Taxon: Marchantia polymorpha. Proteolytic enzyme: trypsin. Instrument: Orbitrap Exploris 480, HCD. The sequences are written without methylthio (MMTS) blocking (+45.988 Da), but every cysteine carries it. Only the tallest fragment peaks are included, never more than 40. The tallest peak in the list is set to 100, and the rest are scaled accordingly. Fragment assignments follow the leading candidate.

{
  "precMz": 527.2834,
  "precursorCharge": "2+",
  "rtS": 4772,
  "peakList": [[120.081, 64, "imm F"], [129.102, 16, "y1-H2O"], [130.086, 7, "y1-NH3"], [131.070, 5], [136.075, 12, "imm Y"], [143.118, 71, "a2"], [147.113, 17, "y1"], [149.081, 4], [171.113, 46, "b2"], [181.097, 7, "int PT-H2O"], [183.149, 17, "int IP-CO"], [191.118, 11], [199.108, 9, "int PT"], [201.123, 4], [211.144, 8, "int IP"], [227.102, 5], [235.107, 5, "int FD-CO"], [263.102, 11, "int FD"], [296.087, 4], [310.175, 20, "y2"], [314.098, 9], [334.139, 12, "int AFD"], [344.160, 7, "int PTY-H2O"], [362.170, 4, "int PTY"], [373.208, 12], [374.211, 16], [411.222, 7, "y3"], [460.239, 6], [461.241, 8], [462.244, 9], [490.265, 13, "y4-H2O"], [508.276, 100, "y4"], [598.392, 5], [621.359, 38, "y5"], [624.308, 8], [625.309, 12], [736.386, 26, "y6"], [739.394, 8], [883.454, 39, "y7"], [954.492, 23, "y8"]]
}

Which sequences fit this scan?
1. VAFDIPTYK (prob. 99%)

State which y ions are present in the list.
y1, y2, y3, y4, y5, y6, y7 and y8.

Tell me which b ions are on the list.
b2.